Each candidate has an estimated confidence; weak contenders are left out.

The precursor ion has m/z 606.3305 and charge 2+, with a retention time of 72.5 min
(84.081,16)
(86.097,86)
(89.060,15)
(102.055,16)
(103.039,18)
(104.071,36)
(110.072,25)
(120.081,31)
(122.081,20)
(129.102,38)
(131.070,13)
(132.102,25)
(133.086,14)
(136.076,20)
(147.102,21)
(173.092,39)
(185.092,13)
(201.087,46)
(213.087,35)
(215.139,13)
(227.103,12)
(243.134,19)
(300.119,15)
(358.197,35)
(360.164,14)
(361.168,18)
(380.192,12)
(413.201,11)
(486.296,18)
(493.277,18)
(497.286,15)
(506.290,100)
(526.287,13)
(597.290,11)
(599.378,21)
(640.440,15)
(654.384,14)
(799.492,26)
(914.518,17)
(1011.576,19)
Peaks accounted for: y1 +L = 132.10 | y3 +PE = 358.20 | y4 +K = 486.30 | y5 +L = 599.38 | y7 +SI = 799.49 | y8 +D = 914.52 | y9 +P = 1011.58 | y9(2+) = 506.29 | b2 +AE = 201.09 | y2-H2O = 243.13 | y9-H2O(2+) = 497.29 | a2 = 173.09 | int. PD-CO = 185.09 | int. PD = 213.09 | int. EP = 227.10 | int. PDS = 300.12 | int. PDSI = 413.20 | int. PDSIL = 526.29 | int. PDSILK = 654.38 | Imm-K-NH3 = 84.08 | Imm-L/I = 86.10 | Imm-E = 102.06
Top candidate: AEPDSILKPEL
Reliability: 0.99
Elemental formula: C54H90N12O19
Calculated monoisotopic mass: 1210.6445 Da
Precursor mass error: +1.6 ppm
Cleavages seen: 7 of 10
Species: Homo sapiens
Observed mass: 1210.646 Da
Order taken from the database: A1-E2, S5-I6, P9-E10

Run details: The sample comes from Homo sapiens. Experimental condition: strain: HMy2.C1R transfected with HLA-B*40:02; material: B lymphoblastoid cells; extract: HLA class I-bound peptides (W6/32 immunoaffinity, acid elution). Digestion enzyme: none used. Instrument = Q Exactive; fragmentation = HCD.